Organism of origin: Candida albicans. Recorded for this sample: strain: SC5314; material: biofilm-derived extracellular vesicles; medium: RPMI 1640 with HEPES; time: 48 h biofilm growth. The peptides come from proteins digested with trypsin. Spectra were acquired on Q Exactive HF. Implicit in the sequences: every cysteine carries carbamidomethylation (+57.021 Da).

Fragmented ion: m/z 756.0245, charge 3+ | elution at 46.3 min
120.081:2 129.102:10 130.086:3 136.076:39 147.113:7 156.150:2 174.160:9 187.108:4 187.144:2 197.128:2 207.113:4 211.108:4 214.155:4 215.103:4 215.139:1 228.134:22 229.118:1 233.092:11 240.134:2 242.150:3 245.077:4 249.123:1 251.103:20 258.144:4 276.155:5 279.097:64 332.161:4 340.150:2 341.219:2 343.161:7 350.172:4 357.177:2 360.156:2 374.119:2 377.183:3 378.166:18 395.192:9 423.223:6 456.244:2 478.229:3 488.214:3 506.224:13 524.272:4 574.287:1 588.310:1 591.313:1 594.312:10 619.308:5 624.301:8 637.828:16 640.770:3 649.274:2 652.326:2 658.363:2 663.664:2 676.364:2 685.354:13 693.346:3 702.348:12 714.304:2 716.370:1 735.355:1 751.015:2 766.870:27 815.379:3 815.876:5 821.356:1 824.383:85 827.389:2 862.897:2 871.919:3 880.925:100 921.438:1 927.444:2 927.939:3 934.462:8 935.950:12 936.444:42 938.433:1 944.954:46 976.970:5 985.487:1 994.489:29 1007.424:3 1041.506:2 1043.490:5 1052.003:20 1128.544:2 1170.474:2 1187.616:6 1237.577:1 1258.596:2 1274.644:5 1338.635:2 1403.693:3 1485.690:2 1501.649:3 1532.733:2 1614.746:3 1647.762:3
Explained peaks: 147.113 is y1 +K; 276.155 is y2 +E; 423.223 is y3 +F; 524.272 is y4 +T; 652.326 is y5 +Q; 934.462 is y8 +PGQ; 1187.616 is y10 +PR; 594.312 is y10 2+; 1274.644 is y11 +S; 637.828 is y11 2+; 1403.693 is y12 +E; 702.348 is y12 2+; 1532.733 is y13 +E; 766.870 is y13 2+; 1647.762 is y14 +D; 824.383 is y14 2+; 880.925 is y15 2+ +I; 944.954 is y16 2+ +Q; 994.489 is y17 2+ +V; 1052.003 is y18 2+ +D; 279.097 is b2 +YD; 378.166 is b3 +V; 506.224 is b4 +Q; 619.308 is b5 +I; 1614.746 is b14; 129.102 is y1-H2O; 130.086 is y1-NH3; 258.144 is y2-H2O; 693.346 is y12-H2O 2+; 815.379 is y14-H2O 2+; 815.876 is y14-NH3 2+; 935.950 is y16-H2O 2+; 936.444 is y16-NH3 2+; 985.487 is y17-H2O 2+; 1043.490 is y18-NH3 2+; 360.156 is b3-H2O; 488.214 is b4-H2O; 862.897 is b15-H2O 2+; 251.103 is a2; 350.172 is a3; 478.229 is a4; 591.313 is a5; 187.108 is internal-DV-CO; 214.155 is internal-QI-CO; 215.103 is internal-DV; 228.134 is internal-VQ; 229.118 is internal-ID; 242.150 is internal-QI; 245.077 is internal-DE; 249.123 is internal-TF; 341.219 is internal-VQI; 343.161 is internal-DVQ; 357.177 is internal-QID; 374.119 is internal-DEE; 377.183 is internal-QTF; 456.244 is internal-DVQI; 120.081 is imm F; 136.076 is imm Y
Proposed sequence: YDVQIDEESPRPGQQTFEK
Confidence: very strong
Chemical formula: C98H148N26O36 | Error: -1.4 ppm | Bond coverage: 15 of 18 | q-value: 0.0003 | Protein match: Hexokinase-2 (HXK2, P83776) | Residues: 284-302 | Taxon: Candida albicans | Order not shown by the fragments: P10-R11, P12-Q14